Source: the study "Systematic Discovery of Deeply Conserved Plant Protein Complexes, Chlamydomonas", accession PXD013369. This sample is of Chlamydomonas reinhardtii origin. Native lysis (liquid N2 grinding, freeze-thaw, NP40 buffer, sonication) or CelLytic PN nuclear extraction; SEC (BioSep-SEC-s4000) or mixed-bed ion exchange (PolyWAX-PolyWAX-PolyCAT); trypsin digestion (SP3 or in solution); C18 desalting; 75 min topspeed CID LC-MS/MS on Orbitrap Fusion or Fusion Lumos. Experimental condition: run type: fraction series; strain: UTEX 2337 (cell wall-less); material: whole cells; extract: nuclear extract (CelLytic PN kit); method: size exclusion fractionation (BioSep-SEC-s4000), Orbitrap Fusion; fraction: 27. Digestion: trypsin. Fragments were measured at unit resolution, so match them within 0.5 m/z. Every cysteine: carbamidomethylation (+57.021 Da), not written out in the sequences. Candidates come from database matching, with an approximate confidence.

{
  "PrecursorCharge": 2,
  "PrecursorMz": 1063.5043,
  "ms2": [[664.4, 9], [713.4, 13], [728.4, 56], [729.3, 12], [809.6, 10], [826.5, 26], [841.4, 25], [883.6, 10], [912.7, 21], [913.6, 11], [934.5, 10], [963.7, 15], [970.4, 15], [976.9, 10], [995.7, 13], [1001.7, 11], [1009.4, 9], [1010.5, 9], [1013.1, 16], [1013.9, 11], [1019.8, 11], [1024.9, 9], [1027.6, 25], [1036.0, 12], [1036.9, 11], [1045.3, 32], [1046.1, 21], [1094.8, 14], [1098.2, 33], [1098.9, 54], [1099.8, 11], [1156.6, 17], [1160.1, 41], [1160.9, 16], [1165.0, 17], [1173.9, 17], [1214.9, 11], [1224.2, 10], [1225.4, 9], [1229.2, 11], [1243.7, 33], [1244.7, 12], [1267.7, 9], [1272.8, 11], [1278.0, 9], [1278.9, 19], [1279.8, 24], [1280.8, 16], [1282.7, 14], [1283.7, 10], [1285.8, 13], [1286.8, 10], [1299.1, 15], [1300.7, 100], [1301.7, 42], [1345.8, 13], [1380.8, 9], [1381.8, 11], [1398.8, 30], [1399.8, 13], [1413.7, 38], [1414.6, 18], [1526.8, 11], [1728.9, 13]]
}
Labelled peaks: 728.4 y6, 841.4 y7 +L, 1027.6 y9 +DA, 1156.6 y10 +E, 1243.7 y11 +S, 1300.7 y12 +G, 1413.7 y13 +L, 1526.8 y14 +I, 1728.9 y16 +SD, 713.4 b7, 826.5 b8 +L, 883.6 b9 +G, 1285.8 b13, 1398.8 b14 +L, 1010.5 y9-NH3, 1282.7 y12-H2O, 809.6 b8-NH3, 1267.7 b13-H2O, 1380.8 b14-H2O, 1381.8 b14-NH3, 729.3 y6 iso1, 1244.7 y11 iso1, 1283.7 y12-H2O iso1, 1286.8 b13 iso1, 1301.7 y12 iso1, 1399.8 b14 iso1, 1414.6 y13 iso1
Shortlist:
- NAVLSDILGSEDALGDM(ox)DFK (0.99)
Elemental formula: C90H144N22O35S; Cleavages seen: 9 of 19; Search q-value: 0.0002; Neutral mass: 2124.994 Da; Order not shown by the fragments: N1-L4, S5-D6, D12-A13, G15-K20